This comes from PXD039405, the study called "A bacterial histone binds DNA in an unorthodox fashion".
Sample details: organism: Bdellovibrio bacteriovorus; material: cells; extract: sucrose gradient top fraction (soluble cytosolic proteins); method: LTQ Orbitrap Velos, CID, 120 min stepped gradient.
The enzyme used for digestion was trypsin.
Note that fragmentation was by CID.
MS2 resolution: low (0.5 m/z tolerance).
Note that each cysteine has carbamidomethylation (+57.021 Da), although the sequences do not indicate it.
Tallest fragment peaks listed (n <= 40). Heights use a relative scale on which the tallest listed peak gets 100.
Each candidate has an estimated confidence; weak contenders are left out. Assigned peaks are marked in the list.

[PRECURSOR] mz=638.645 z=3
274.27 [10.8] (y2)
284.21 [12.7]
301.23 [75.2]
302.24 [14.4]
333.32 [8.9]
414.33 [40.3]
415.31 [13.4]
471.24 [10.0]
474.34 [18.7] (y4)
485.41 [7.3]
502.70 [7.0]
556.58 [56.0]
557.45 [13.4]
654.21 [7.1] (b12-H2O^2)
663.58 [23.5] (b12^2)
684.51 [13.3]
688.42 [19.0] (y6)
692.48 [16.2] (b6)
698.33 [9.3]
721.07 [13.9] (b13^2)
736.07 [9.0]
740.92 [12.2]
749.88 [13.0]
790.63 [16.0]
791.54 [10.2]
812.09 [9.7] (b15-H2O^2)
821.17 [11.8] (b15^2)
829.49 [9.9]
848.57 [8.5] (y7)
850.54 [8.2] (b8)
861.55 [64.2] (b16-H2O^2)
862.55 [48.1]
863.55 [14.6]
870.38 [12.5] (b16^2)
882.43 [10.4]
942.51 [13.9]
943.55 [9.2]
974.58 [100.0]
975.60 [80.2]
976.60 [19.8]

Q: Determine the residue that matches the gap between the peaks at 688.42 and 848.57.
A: gap=160.15; residue=cysteine (C) with carbamidomethylation; residue mass=160.03

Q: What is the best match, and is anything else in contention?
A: GIVHWVSATDCVDAEVR
P(correct): 99%

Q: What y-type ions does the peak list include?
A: y2, y4, y6 and y7.

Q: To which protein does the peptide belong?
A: Glutamine--tRNA ligase (glnS, A0A1Z3N9S1, Bdellovibrio bacteriovorus), residues 461 to 477.

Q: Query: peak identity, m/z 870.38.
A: For m/z 870.38, the assignment is b16^2: the first 16 residues (GIVHWVSATDCVDAEV), charge 2+.